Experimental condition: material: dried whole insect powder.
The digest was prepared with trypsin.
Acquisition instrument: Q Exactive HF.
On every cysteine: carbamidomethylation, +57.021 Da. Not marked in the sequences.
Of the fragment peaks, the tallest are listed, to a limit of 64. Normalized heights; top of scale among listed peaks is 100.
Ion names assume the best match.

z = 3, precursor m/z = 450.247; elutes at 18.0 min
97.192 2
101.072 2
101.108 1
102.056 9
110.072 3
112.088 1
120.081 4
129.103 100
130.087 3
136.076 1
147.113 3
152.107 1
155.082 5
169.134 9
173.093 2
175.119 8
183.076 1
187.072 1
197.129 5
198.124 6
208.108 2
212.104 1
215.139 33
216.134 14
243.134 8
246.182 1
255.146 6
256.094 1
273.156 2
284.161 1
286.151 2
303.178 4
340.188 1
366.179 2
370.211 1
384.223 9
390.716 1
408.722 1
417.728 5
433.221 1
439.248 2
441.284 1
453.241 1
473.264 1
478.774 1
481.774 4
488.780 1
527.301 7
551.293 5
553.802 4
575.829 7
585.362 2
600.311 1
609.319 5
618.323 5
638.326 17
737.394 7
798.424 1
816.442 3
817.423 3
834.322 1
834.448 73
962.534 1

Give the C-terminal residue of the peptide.
Arginine, i.e. R.

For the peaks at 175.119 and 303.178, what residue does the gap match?
Spacing 128.059 -> glutamine (Q), residue mass 128.059.

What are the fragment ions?
y7 = 834.45, a2 = 215.14, y5 = 638.33, int SK = 216.13, imm(E) = 102.06, int PV-CO = 169.13, b2 = 243.13, y1 = 175.12, y6 = 737.39, int GSK-H2O = 255.15, int SK-H2O = 198.12, y11-H2O++ = 609.32, y11++ = 618.32, y4 = 551.29, int PV = 197.13, y7++ = 417.73, y10++ = 553.80, y8++ = 481.77, y2 = 303.18, imm(F) = 120.08, y7-H2O = 816.44, y7-NH3 = 817.42, int GSK = 273.16, y2-NH3 = 286.15, imm(Q) = 101.07, y3-NH3 = 433.22, y8 = 962.53, int PVS = 284.16, int GSKP = 370.21, imm(R-NH3) = 112.09, y7-H2O++ = 408.72, imm(K) = 101.11, int EG = 187.07, y8-NH3++ = 473.26, b8-H2O++ = 390.72

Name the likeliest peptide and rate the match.
LEGSKPVSTFQR, probability 99%

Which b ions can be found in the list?
b2.

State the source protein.
Vitellogenin A (VgA, A0A1L5LBJ0, Locusta migratoria), residues 149 to 160.